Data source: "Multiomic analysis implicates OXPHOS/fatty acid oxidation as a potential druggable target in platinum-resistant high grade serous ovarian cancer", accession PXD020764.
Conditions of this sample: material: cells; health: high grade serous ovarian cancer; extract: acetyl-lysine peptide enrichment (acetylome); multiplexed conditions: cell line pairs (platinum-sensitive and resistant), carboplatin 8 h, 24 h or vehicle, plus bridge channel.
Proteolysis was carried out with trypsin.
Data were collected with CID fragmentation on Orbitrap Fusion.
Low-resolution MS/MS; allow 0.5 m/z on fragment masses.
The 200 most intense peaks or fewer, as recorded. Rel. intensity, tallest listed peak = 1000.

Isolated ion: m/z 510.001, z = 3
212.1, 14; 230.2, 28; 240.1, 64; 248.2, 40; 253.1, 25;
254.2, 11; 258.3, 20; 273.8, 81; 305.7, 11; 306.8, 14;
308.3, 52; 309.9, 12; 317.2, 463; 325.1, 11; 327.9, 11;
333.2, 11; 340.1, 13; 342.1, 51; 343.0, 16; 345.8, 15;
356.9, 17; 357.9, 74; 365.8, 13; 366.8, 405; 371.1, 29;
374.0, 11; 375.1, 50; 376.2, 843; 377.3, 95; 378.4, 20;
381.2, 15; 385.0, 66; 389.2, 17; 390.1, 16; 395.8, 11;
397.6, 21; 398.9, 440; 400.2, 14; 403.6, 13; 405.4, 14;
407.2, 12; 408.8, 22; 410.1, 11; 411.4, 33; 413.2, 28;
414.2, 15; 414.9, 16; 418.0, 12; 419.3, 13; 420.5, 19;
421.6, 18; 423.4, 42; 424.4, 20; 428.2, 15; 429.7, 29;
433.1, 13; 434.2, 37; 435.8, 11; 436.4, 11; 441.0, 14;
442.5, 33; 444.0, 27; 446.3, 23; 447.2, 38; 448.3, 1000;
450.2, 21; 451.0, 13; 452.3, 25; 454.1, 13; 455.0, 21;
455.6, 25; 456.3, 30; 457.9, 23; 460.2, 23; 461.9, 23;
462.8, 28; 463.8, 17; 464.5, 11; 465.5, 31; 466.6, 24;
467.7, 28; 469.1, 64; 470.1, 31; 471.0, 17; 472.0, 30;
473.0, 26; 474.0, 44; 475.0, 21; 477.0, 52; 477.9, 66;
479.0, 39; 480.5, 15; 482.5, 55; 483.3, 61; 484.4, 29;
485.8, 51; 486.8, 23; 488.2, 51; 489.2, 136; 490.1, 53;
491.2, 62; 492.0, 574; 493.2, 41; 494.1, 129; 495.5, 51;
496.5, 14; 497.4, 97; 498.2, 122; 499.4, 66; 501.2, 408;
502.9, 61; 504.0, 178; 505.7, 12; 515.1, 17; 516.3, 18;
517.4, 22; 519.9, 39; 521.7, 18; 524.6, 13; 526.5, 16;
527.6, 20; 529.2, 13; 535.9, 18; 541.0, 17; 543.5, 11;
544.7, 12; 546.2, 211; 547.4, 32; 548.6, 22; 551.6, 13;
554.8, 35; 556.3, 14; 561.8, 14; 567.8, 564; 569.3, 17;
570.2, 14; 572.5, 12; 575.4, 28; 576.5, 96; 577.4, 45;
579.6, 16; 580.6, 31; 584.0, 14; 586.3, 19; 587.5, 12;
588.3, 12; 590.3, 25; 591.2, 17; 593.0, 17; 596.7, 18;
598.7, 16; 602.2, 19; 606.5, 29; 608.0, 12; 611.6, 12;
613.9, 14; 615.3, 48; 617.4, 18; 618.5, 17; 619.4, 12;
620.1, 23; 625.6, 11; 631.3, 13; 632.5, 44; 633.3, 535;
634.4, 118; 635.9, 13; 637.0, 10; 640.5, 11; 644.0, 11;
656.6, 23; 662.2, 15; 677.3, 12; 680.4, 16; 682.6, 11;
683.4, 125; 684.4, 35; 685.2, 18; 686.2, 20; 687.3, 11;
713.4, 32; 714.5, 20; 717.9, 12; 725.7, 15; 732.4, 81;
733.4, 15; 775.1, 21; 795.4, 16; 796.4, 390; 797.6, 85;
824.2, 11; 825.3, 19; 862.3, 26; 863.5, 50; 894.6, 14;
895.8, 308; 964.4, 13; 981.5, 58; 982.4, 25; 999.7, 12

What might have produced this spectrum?
1) (+229.16)-TIAPALVSK(+42.01)K(+229.16), probability 0.99

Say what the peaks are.
376.2  y1
546.2  y2
273.8  y2++
633.3  y3
317.2  y3++
732.4  y4
366.8  y4++
683.4  b5
796.4  b6
398.9  b6++
448.3  b7++
492.0  b8++
615.3  y3-H2O
567.8  b9-H2O++
498.2  y7-H2O++ or b3-NH3
504.0  precursor-H2O+++
377.3  y1 M+1
547.4  y2 M+1
634.4  y3 M+1
684.4  b5 M+1
733.4  y4 M+1

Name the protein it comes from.
Alpha-enolase (ENO1, P06733), residues 72 to 81.

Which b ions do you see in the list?
b5, b6, b7 and b8.